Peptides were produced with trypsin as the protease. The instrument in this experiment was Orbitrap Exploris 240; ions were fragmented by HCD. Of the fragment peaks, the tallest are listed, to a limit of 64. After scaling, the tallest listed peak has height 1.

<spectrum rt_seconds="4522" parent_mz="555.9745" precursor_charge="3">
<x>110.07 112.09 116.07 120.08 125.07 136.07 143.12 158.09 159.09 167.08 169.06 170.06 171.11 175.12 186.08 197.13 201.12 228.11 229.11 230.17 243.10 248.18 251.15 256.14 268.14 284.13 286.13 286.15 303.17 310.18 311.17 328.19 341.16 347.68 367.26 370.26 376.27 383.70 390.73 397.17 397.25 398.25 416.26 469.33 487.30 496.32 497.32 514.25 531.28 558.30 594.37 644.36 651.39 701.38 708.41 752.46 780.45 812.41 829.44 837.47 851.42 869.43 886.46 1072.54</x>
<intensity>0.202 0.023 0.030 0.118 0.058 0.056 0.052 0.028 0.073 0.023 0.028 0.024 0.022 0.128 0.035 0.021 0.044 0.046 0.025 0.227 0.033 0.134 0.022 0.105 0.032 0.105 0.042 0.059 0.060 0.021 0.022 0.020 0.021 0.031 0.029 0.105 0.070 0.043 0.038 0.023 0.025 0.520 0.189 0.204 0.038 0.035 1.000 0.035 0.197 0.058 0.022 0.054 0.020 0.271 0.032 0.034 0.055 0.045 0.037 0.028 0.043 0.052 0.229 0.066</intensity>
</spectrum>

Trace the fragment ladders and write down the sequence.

The precursor ion (m/z 555.9745, charge 3+) has a neutral mass of 1664.902 Da.

y ladder from the C-terminus, baseline water + proton = 19.018:
y1 175.12: +156.10 = R
y2 303.17: +128.05 = Q
y3 416.26: +113.09 = L/I
y4 531.28: +115.02 = D
y5 644.36: +113.08 = L/I
y6 701.38: +57.02 = G
y7 829.44: +128.06 = Q
y8 886.46: +57.02 = G
y9 1072.54: +186.08 = W
Last y ion to MH+: 593.37 = a gap, left open

b series read N-terminus first; origin at a proton (1.007):
b2 398.25: +397.24 = a mass that would fit A + P, after taking off the terminal +229.16
b3 497.32: +99.07 = V
b4 594.37: +97.05 = P
b5 780.45: +186.08 = W
b6 837.47: +57.02 = G

That gives {397.24}VPWGQGLDLQR; these steps do not settle the rest. Any L could be I.

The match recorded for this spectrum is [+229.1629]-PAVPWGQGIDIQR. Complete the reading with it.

397.24: [+229.1629]-PA, 397.253 by calculation
Peptide mass: 1664.920 Da (calculated).

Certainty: almost certain
Matched peaks: 112.09 immonium R-NH3, 143.12 internal-AV-CO, 158.09 y_1-NH3, 159.09 immonium W, 171.11 internal-AV, 175.12 y_1, 186.08 internal-GQ, 197.13 internal-VP, 201.12 internal-ID-CO, 229.11 internal-ID, 230.17 tag ion, 243.10 internal-GQG, 256.14 internal-PW-CO, 284.13 internal-PW, 286.13 internal-GID, 286.15 y_2-NH3, 303.17 y_2, 341.16 internal-PWG, 370.26 a_2, 398.25 b_2, 416.26 y_3, 469.33 a_3, 497.32 b_3, 514.25 y_4-NH3, 531.28 y_4, 594.37 b_4, 644.36 y_5, 701.38 y_6, 752.46 a_5, 780.45 b_5, 812.41 y_7-NH3, 829.44 y_7, 837.47 b_6, 869.43 y_8-NH3, 886.46 y_8, 1072.54 y_9